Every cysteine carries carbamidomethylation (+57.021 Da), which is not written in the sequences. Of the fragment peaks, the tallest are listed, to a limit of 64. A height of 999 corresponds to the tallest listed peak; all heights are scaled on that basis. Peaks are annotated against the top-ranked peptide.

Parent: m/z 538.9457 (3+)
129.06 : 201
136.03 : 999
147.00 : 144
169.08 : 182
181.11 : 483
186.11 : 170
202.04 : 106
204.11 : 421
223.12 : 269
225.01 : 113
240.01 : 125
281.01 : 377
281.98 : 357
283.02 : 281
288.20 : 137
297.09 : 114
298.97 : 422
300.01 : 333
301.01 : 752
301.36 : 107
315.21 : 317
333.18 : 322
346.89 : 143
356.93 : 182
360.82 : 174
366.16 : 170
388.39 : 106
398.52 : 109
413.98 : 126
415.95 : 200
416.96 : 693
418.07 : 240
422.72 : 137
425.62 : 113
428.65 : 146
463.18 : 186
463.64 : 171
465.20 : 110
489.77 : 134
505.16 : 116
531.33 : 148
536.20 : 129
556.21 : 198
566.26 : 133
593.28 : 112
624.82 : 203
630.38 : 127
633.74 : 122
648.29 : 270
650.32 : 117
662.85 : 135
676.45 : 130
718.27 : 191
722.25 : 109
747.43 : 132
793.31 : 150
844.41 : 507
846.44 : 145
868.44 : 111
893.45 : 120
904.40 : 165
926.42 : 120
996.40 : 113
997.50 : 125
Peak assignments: 129.06: y_1-H2O+ | 136.03: imm. Y | 147.00: y_1+ | 186.11: y_2-H2O+ | 204.11: y_2+ | 333.18: y_3+ | 463.18: y_9++ | 505.16: b_5+ | 531.33: y_5+ | 630.38: y_6+ | 662.85: y_14++ | 747.43: b_8+ | 868.44: y_8+ | 996.40: y_10+
Top candidate: YQGGVNAGHTVVVEGK (confident, 99%)
Modified residues: none
Elemental formula: C70H111N21O23
Intensity explained: 24%
Backbone bonds with an ion: 10 of 15
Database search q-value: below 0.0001
Protein's organism: Trichodesmium erythraeum
Neutral mass: 1613.815 Da
Residues the ladder does not order: Y1-Q2, G3-V5, H9-T10

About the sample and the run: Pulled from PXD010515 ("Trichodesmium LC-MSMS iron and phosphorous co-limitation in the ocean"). The sample is from Trichodesmium erythraeum IMS101. Experimental condition: strain: IMS101. Cleaved with trypsin. Spectrometer: Orbitrap Fusion. Fragment masses are of low resolution, good to about 0.5 m/z.